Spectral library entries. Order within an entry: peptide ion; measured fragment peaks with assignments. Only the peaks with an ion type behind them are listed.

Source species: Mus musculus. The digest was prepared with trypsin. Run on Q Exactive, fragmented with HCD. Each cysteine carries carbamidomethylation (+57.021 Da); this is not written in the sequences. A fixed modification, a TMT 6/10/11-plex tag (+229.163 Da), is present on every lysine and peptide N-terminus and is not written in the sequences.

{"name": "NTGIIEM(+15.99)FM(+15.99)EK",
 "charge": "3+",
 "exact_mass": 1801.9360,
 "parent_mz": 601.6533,
 "peaks": [[102.0555, 13, "E immonium"], [120.0812, 46, "F immonium"], [230.1705, 68, "cleaved tag"], [243.1344, 8, "int IE"], [259.0750, 13, "int EM(+15.99)-H2O"], [267.1163, 6, "int M(+15.99)F-CO"], [277.0852, 10, "int EM(+15.99)"], [294.6818, 11, "y3-CH4SO^2+"], [295.1114, 5, "int M(+15.99)F"], [326.6813, 3, "y3^2+"], [344.2140, 9, "b1"], [376.2760, 72, "y1"], [417.2676, 3, "a2"], [445.2621, 10, "b2"], [487.3085, 13, "y2-H2O"], [502.2832, 62, "b3"], [505.3192, 50, "y2"], [587.3733, 35, "a4"], [588.3537, 28, "y3-CH4SO"], [615.3669, 100, "b4"], [652.3557, 8, "y3"], [700.4558, 4, "a5"], [728.4512, 30, "b5"], [735.4229, 15, "y4-CH4SO"], [857.4933, 16, "b6"]]}
Match probability: 99%

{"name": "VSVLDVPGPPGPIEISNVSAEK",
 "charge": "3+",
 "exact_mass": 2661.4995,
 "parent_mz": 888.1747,
 "peaks": [[155.0816, 21, "int PG"], [183.1494, 17, "int PI-CO"], [195.1131, 3, "int PP"], [202.0825, 4, "int SN"], [211.1443, 7, "int PI"], [230.1704, 36, "cleaved tag"], [252.1344, 15, "int PGP"], [301.2439, 7, "a1"], [309.1558, 6, "int GPPG"], [329.2389, 16, "b1"], [340.1870, 10, "int PIE"], [349.1875, 3, "int PGPP"], [365.2181, 4, "int PGPI"], [376.2759, 39, "y1"], [398.2596, 3, "b2-H2O"], [406.2088, 15, "int PGPPG"], [416.2711, 14, "b2"], [453.2712, 2, "int PIEI"], [462.2714, 8, "int PPGPI"], [487.3084, 4, "y2-H2O"], [487.3450, 6, "a3"], [494.2615, 5, "int PGPIE"], [497.3288, 6, "b3-H2O"], [505.3190, 26, "y2"], [515.3396, 19, "b3"], [576.3560, 22, "y3"], [591.3141, 10, "int PPGPIE"], [628.4236, 11, "b4"], [645.3784, 2, "y4-H2O"], [663.3879, 63, "y4"], [743.4505, 100, "b5"], [762.4565, 9, "y5"], [785.4400, 2, "y13^2+"], [814.5245, 6, "a6"], [824.5106, 3, "b6-H2O"], [825.4468, 2, "y14-NH3^2+"], [833.9653, 10, "y14^2+"], [834.4663, 13, "y14^2+ isotope"], [842.5193, 41, "b6"], [859.4742, 2, "y6-NH3"], [876.4998, 7, "y6"], [939.5733, 2, "b7"], [946.5103, 2, "y7-NH3"], [963.5311, 13, "y7"], [978.5835, 3, "b8-H2O"], [996.5933, 13, "b8"], [1076.6171, 4, "y8"]]}
Match probability: 99%

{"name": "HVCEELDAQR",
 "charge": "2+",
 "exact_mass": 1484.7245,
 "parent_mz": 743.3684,
 "peaks": [[110.0719, 9, "H immonium"], [158.0927, 8, "y1-NH3"], [175.1195, 64, "y1"], [230.1705, 84, "cleaved tag"], [286.1522, 7, "y2-NH3"], [339.2345, 30, "a1"], [367.2295, 56, "b1"], [374.2151, 100, "y3"], [442.7100, 9, "b5^2+"], [466.2973, 17, "b2"], [602.3265, 9, "y5"], [626.3276, 6, "b3"], [884.4121, 17, "b5"], [1020.4407, 8, "y8"], [1112.5245, 14, "b7"], [1119.5090, 7, "y9"]]}
Match probability: 99%

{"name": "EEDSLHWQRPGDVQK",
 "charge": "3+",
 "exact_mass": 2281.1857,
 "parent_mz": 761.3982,
 "peaks": [[110.0718, 34, "H immonium"], [159.0918, 10, "W immonium"], [230.1704, 100, "cleaved tag"], [270.1086, 4, "int PGD"], [331.2181, 11, "a1"], [338.1816, 4, "int SLH"], [359.2130, 11, "b1"], [376.2760, 54, "y1"], [470.7325, 13, "b6^2+"], [487.3072, 4, "y2-NH3"], [488.2557, 11, "b2"], [504.3345, 12, "y2"], [603.2820, 56, "b3"], [603.4041, 48, "y3"], [627.8013, 4, "b8^2+"], [690.3104, 20, "b4"], [705.8516, 4, "b9^2+"], [740.4066, 4, "y10^2+"], [775.4047, 12, "a5"], [785.3887, 4, "b5-H2O"], [796.9510, 3, "y11^2+"], [803.3994, 25, "b5"], [872.5048, 37, "y6"], [940.4566, 4, "b6"], [941.4616, 5, "b6 isotope"], [1342.7460, 4, "y9"]]}
Match probability: 90%

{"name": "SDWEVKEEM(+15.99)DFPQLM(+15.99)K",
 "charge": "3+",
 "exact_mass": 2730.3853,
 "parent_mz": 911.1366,
 "peaks": [[120.0813, 8, "F immonium"], [230.1705, 100, "cleaved tag"], [317.2028, 7, "b1"], [376.2759, 41, "y1"], [432.2297, 44, "b2"], [459.3132, 26, "y2-CH4SO"], [572.3975, 14, "y3-CH4SO"], [618.3092, 5, "b3"], [666.8649, 11, "b7^2+"], [731.3843, 14, "b8^2+"], [747.3514, 12, "b4"], [797.5104, 26, "y5-CH4SO"], [846.4222, 7, "b5"], [862.4143, 5, "b10^2+"], [862.9150, 8, "b10^2+ isotope"], [944.5742, 16, "y6-CH4SO"]]}
Match probability: 99%